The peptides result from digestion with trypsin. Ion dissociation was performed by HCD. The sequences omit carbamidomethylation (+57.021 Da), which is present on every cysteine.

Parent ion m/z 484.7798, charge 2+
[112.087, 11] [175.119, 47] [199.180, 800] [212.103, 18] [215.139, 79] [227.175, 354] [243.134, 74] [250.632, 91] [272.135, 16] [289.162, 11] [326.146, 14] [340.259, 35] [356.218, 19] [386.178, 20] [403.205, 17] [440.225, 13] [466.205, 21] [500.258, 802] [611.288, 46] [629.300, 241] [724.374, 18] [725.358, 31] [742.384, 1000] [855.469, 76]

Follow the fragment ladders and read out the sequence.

The precursor ion at m/z 484.7798 carries charge 2+, so its neutral mass is 967.545 Da.

y series read C-terminus first; origin at water plus a proton (19.018):
y1 175.119: +156.101 = R
y2 289.162: +114.043 = N
y3 403.205: +114.043 = N
y4 500.258: +97.053 = P
y5 629.300: +129.042 = E
y6 742.384: +113.084 = L/I
y7 855.469: +113.085 = L/I
Final y -> MH+: 113.08 = L/I

We read the b series from the N-terminus, starting from a proton (1.007):
b2 227.175: +226.168 = possibly L/I + L/I
b3 340.259: +113.084 = L/I

LILEPNNR matches; calculated mass 967.545 Da. Caveat: nothing in these steps tells L from I.

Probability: 99%
Ions assigned: 112.087 -> imm(R-NH3), 175.119 -> y1, 199.180 -> a2, 212.103 -> internal PN, 215.139 -> internal LE-CO, 227.175 -> b2, 243.134 -> internal LE, 250.632 -> y4++, 272.135 -> y2-NH3, 289.162 -> y2, 326.146 -> internal PNN, 340.259 -> b3, 356.218 -> internal ILE, 386.178 -> y3-NH3, 403.205 -> y3, 500.258 -> y4, 611.288 -> y5-H2O, 629.300 -> y5, 724.374 -> y6-H2O, 725.358 -> y6-NH3, 742.384 -> y6, 855.469 -> y7